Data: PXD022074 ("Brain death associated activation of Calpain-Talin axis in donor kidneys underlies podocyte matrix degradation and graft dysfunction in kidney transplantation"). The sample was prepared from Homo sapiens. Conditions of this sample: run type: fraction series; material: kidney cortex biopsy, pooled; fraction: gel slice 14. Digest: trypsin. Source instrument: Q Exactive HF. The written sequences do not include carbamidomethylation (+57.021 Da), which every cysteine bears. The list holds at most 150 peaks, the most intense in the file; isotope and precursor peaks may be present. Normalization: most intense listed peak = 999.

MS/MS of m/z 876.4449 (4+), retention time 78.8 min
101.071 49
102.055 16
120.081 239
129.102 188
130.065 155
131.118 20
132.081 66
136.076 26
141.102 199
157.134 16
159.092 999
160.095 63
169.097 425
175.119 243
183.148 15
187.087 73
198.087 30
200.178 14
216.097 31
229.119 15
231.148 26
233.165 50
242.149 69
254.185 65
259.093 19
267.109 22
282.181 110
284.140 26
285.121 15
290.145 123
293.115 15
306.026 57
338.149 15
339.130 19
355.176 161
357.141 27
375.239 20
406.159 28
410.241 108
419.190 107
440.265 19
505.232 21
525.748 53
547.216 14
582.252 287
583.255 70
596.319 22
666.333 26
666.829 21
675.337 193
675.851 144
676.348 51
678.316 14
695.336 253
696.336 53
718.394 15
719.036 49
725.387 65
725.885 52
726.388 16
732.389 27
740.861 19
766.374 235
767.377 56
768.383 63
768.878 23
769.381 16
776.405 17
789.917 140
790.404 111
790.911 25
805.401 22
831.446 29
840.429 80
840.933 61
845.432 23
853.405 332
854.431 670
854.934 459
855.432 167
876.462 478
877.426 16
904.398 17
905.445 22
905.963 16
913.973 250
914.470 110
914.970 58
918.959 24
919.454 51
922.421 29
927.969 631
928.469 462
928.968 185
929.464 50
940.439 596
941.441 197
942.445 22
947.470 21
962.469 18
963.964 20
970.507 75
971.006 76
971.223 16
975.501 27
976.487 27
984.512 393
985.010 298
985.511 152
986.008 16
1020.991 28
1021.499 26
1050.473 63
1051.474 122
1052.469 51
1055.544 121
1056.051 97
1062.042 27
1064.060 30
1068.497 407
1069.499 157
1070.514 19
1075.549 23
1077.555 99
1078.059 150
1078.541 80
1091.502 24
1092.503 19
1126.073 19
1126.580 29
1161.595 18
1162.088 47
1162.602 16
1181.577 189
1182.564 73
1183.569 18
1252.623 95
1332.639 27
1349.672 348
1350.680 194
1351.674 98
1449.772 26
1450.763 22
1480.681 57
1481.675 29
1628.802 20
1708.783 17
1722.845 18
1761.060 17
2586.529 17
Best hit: KVFIEDVSREFVEEFIWPAIQSSALYEDR (0.99)
Monoisotopic mass: 3501.7456 Da | Backbone bonds with an ion: 20 of 28 | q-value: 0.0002 | From protein: Argininosuccinate synthase (ASS1, P00966) | Organism: Homo sapiens | Neutral mass: 3501.750 Da
Peak identities:
101.07	Q immonium
102.06	E immonium
120.08	F immonium
136.08	Y immonium
141.10	int PA-CO
159.09	W immonium
160.10	W immonium M+1
169.10	int PA
175.12	y1
198.09	int QS-H2O
200.18	a2
216.10	int QS
229.12	int VE
242.15	int IQ
259.09	int EE
282.18	int PAI
284.14	int WP
290.15	y2
293.12	int YE
355.18	int WPA
375.24	b3
406.16	int EEF
410.24	int PAIQ
419.19	y3
505.23	int FIED
525.75	y9-H2O^2
582.25	y4
583.26	y4 M+1
666.33	y12-H2O^2
666.83	y12-H2O^2 M+1
675.34	y12^2
675.85	b11^2
676.35	b11^2 M+1
678.32	y5-NH3
695.34	y5
696.34	y5 M+1
725.39	b12^2
725.89	b12^2 M+1
726.39	b12^2 M+2
732.39	b6
766.37	y6
767.38	y6 M+1
768.38	y13^2
768.88	y13^2 M+1
769.38	y13^2 M+2
789.92	b13^2
845.43	b14-H2O^2
853.41	y7
854.43	b14^2
854.93	b14^2 M+1
855.43	b14^2 M+2
918.96	b15-H2O^2
919.45	b15-NH3^2
922.42	y8-H2O
927.97	b15^2
928.47	b15^2 M+1
928.97	b15^2 M+2
929.46	b15^2 M+3
940.44	y8
941.44	y8 M+1
942.45	y8 M+2
975.50	b16-H2O^2
984.51	b16^2
985.01	b16^2 M+1
985.51	b16^2 M+2
986.01	b16^2 M+3
1050.47	y9-H2O
1051.47	y9-NH3
1052.47	y9-NH3 M+1
1068.50	y9
1069.50	y9 M+1
1077.56	b17^2
1078.06	b17^2 M+1
1126.07	b18^2
1126.58	b18^2 M+1
1161.60	b19^2
1162.09	b19^2 M+1
1181.58	y10
1252.62	y11
1332.64	y12-NH3
1349.67	y12
1350.68	y12 M+1
1351.67	y12 M+2
1449.77	b12
1450.76	b12 M+1